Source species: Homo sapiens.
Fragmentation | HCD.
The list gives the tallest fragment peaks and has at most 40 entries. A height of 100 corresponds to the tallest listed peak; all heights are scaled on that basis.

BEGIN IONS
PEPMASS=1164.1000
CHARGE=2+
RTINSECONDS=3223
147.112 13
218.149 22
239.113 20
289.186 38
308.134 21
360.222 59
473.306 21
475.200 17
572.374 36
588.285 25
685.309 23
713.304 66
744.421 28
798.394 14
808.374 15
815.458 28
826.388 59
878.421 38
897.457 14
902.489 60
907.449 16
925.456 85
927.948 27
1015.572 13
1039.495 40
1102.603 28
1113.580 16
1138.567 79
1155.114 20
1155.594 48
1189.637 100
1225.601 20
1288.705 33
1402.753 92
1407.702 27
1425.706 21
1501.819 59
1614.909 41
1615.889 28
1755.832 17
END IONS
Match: (ac)-HC(cam)PIYLVNVSSISAGDVIAAAK [0.99]
Mods: acetylation on the N-terminus and carbamidomethylation on C2
Formula: C103H167N27O32S
Monoisotopic mass: 2326.1991 Da
Error: -5.9 ppm
Matched intensity: 90%
Cleavages seen: 16 of 21
Protein's organism: Homo sapiens
Fragment ions: y_1 147.112, y_2 218.149, y_3 289.186, y_4 360.222, y_5 473.306, y_6 572.374, y_8 744.421, y_9 815.458, y_10 902.489, y_11 1015.572, y_12 1102.603, y_13 1189.637, y_14 1288.705, y_15 1402.753, y_16 1501.819, y_17 1614.909, b_5 713.304, b_6 826.388, b_7 925.456, b_8 1039.495, b_9 1138.567, b_10 1225.601, b_12 1425.706, b_16 1755.832, b_16^2 878.421, b_17^2 927.948, b_6-H2O 808.374, b_7-H2O 907.449, b_12-H2O 1407.702, a_5 685.309, a_6 798.394, a_7 897.457, prec-NH3^2 1155.594